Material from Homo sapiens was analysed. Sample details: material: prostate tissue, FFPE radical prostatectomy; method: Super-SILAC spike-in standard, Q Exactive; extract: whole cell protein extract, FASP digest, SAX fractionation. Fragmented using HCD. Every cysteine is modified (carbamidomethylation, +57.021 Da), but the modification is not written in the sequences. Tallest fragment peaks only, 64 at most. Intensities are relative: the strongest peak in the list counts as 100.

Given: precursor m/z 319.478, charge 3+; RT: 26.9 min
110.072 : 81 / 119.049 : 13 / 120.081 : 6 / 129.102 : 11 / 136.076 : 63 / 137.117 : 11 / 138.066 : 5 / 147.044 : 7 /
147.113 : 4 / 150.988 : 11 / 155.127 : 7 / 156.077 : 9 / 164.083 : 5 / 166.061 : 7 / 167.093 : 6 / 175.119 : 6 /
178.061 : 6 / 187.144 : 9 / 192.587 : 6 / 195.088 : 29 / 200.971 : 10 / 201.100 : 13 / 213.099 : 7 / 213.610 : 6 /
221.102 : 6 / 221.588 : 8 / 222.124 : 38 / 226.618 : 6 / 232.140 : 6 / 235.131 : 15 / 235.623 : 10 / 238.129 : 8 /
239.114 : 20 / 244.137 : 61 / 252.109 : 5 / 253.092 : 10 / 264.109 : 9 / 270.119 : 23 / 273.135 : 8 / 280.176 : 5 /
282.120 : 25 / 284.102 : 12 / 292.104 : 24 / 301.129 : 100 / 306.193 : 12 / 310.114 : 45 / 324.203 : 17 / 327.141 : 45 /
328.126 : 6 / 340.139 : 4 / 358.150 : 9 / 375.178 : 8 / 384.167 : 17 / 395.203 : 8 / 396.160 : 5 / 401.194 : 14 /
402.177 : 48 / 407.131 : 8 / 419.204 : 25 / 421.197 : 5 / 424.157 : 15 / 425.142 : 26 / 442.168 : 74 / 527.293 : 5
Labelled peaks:
270.119: y2
327.141: y3
442.168: y4
221.588: y4++
301.129: b2
402.177: b3
252.109: y2-H2O
253.092: y2-NH3
310.114: y3-NH3
424.157: y4-H2O
425.142: y4-NH3
384.167: b3-H2O
192.587: b3-H2O++
273.135: a2
167.093: internal GH-CO
195.088: internal GH
221.102: internal HT-H2O
239.114: internal HT
110.072: H immonium
136.076: Y immonium
Best hit: YHTIN[Deamidated]GHN, probability 0.99
Modifications: deamidation on N5 | Molecular formula: C41H57N13O14 | Theoretical neutral mass: 955.4148 Da | Explained intensity: 56% | Backbone bonds with an ion: 5 of 7 | Neutral mass: 955.412 Da